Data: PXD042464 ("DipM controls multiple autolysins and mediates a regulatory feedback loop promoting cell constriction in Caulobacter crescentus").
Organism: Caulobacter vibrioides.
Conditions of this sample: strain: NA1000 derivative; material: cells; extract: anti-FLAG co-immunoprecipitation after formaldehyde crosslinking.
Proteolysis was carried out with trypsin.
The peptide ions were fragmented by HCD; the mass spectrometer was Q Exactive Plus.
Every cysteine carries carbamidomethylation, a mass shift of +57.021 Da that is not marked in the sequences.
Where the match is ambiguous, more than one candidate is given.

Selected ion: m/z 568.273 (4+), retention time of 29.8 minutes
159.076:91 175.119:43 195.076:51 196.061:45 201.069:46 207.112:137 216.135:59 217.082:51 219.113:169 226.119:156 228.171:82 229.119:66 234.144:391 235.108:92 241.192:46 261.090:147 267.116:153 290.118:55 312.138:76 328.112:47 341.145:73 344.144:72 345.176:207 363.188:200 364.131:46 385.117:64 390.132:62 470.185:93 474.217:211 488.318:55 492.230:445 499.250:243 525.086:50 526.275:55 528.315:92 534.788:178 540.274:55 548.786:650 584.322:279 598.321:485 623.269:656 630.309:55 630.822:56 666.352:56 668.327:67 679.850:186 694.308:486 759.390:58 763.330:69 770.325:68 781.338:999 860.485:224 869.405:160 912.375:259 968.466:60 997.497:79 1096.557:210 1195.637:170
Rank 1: VKDGKPQDEVVYMSAMEESK
Confidence in the match: almost certain
Bonds covered: 12 of 19; Source protein: DNA-directed RNA polymerase subunit beta (rpoB, B8GZW7); Position in protein: 602-621; Measured neutral mass: 2269.063 Da; Order not fixed by the main ion series: V1-K2, D3-K5, P6-E9, S19-K20
Labelled peaks:
| m/z | ion |
|---|---|
| 159.076 | int SA |
| 216.135 | y2-H2O |
| 217.082 | int ES |
| 226.119 | int PQ |
| 228.171 | b2 |
| 229.119 | int EV |
| 234.144 | y2 |
| 261.090 | int ME |
| 290.118 | int MSA |
| 312.138 | y5++ |
| 341.145 | int PQD |
| 344.144 | int DEV |
| 345.176 | y3-H2O |
| 363.188 | y3 |
| 390.132 | int MEE |
| 470.185 | int PQDE |
| 474.217 | y4-H2O |
| 492.230 | y4 |
| 499.250 | b9++ |
| 528.315 | b5 |
| 540.274 | b10-NH3++ |
| 548.786 | b10++ |
| 598.321 | b11++ |
| 623.269 | y5 |
| 668.327 | int PQDEVV |
| 679.850 | b12++ |
| 694.308 | y6 |
| 763.330 | y7-H2O |
| 781.338 | y7 |
| 912.375 | y8 |
| 997.497 | b9 |
| 1096.557 | b10 |
| 1195.637 | b11 |